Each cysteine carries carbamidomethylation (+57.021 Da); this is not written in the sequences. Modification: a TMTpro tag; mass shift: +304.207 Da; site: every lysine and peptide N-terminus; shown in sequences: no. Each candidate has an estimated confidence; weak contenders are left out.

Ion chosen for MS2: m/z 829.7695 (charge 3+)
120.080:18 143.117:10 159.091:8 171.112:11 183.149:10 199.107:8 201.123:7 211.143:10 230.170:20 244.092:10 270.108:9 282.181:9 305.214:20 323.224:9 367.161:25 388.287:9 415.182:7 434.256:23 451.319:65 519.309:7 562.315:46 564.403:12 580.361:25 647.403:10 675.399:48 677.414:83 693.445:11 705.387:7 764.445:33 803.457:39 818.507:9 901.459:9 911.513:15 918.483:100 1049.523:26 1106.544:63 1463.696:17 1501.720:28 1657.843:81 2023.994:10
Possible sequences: {"EQLQDMGLEDLFSPEK": "99%"}
Calculated monoisotopic mass: 2486.2860 Da
Precursor error: +0.3 ppm
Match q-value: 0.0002
Protein: Antithrombin-III (SERPINC1, P41361)
Position in protein: 366-381
Protein's organism: Bos taurus
Precursor neutral mass: 2486.287 Da
Order not shown by the fragments: L8-D10
Peak identities:
120.080 18 imm. F
143.117 10 internal GL-CO
159.091 8 ?
171.112 11 internal GL
183.149 10 ?
199.107 8 ?
201.123 7 ?
211.143 10 ?
230.170 20 ?
244.092 10 internal QD
270.108 9 ?
282.181 9 ?
305.214 20 intact tag
323.224 9 ?
367.161 25 ?
388.287 9 ?
415.182 7 internal GLED
434.256 23 b1
451.319 65 y1
519.309 7 ?
562.315 46 b2
564.403 12 ?
580.361 25 y2
647.403 10 a3
675.399 48 b3
677.414 83 y3
693.445 11 ?
705.387 7 ?
764.445 33 y4
803.457 39 b4
818.507 9 ?
901.459 9 b5-NH3
911.513 15 y5
918.483 100 b5
1049.523 26 b6
1106.544 63 b7
1463.696 17 b10
1501.720 28 ?
1657.843 81 ?
2023.994 10 ?

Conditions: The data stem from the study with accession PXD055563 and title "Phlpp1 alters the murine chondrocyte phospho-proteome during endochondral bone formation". Taxonomy: Mus musculus. The sample: material: chondrocytes; extract: total protein (unenriched); fraction: 12. Protein cleavage by trypsin. Source instrument: Orbitrap Fusion Lumos.